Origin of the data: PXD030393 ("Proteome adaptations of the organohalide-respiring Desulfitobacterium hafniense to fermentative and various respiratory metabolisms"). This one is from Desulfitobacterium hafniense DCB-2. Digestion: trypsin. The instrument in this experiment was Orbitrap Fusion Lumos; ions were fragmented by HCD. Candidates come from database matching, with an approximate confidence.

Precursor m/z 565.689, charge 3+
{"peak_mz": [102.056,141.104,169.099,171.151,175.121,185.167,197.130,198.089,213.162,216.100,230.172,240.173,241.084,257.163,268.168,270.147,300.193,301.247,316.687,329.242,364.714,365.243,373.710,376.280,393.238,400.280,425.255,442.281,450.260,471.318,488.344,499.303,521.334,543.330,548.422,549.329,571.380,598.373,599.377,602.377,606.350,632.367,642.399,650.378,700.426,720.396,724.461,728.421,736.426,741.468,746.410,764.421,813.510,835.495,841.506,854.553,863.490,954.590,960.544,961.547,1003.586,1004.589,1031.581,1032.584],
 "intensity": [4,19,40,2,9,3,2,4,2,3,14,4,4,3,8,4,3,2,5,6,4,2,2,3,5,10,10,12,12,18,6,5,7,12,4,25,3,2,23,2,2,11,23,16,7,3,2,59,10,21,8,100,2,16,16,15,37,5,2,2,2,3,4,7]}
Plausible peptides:
1) [TMT6plex]-VAAQEILVVTPAVR (firm)
Modifications: a TMT 6/10/11-plex tag on the N-terminus; Monoisotopic mass: 1694.0293 Da; Matched intensity: 42%; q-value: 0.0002; Source protein: Twitching motility protein (Dhaf_3527, B8FQ84); Taxon: Desulfitobacterium hafniense; Measured neutral mass: 1694.045 Da
What each peak is: 102.056 [immonium E]; 175.121 [y(1)]; 230.172 [intact tag]; 257.163 [y(2)-17]; 268.168 [PAV internal]; 270.147 [TPA internal]; 300.193 [VVT internal]; 301.247 [a(1)]; 329.242 [b(1)]; 400.280 [b(2)]; 425.255 [y(4)-17]; 442.281 [y(4)]; 471.318 [b(3)]; 543.330 [y(5)]; 571.380 [a(4)]; 599.377 [b(4)]; 642.399 [y(6)]; 700.426 [a(5)]; 728.421 [b(5)]; 741.468 [y(7)]; 813.510 [a(6)]; 841.506 [b(6)]; 854.553 [y(8)]; 954.590 [b(7)]